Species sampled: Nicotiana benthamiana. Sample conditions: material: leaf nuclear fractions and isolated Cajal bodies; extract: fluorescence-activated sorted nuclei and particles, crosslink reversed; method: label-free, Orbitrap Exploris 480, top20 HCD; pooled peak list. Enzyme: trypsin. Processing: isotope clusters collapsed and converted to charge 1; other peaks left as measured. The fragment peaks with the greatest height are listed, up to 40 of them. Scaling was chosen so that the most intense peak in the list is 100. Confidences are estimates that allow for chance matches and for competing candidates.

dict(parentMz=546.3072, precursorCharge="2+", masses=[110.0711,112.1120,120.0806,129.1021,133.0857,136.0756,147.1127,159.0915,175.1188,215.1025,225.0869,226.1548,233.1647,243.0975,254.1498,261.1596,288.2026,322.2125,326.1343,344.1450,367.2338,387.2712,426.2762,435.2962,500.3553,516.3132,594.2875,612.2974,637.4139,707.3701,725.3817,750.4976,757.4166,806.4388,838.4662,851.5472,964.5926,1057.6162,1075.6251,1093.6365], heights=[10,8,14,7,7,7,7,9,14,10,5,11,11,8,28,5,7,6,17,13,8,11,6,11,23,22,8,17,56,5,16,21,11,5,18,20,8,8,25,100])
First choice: (+26)-LNLINSTYK, 85%
Mods: an acetaldehyde adduct on the N-terminus; Precursor error: -2.2 ppm; Matched intensity: 23%; Bond coverage: 4 of 8; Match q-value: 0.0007; Precursor neutral mass: 1090.600 Da; Residues the ladder does not order: L1-N2, N5-Y8
Matched peaks: 112.11: a1, 129.10: y1-H2O, 136.08: imm Y, 147.11: y1, 226.15: a2, 254.15: b2, 367.23: b3, 594.29: y5-H2O, 612.30: y5, 707.37: y6-H2O, 725.38: y6, 838.47: y7